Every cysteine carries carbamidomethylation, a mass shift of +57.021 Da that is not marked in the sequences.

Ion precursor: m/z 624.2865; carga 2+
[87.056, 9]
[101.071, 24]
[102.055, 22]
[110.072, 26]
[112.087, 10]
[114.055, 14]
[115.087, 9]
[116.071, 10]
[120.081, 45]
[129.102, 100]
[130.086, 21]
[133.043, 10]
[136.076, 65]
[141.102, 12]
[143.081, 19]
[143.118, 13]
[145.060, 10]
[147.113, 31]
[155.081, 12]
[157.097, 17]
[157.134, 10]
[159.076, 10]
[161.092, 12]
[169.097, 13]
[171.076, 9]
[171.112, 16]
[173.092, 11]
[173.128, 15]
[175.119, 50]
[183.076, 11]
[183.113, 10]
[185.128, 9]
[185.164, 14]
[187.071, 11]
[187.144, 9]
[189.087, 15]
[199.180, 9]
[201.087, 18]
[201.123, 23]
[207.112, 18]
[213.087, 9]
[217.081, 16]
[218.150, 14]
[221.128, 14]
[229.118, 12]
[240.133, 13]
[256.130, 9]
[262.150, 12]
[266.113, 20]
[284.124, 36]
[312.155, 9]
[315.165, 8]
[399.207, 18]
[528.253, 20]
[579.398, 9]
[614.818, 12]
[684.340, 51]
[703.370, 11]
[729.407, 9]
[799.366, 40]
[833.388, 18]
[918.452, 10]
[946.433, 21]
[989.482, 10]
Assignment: [+42.0106]-ASTFDGVEHSR (very high, 99%)
PTMs: acetylation on the N-terminus
Chemical formula: C52H78N16O20
Neutral mass: 1246.558 Da
Order not shown by the fragments: G6-V7
Peaks accounted for: 102.055 (imm(E)), 110.072 (imm(H)), 112.087 (imm(R-NH3)), 114.055 (b1), 120.081 (imm(F)), 173.092 (a2), 175.119 (y1), 183.076 (b2-H2O), 201.087 (b2), 262.150 (y2), 284.124 (b3-H2O), 399.207 (y3), 528.253 (y4), 684.340 (y6), 799.366 (y7), 946.433 (y8)

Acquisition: The sample was taken from Phaeocystis antarctica. The protease here was trypsin. What were the spectra measured on? Q Exactive.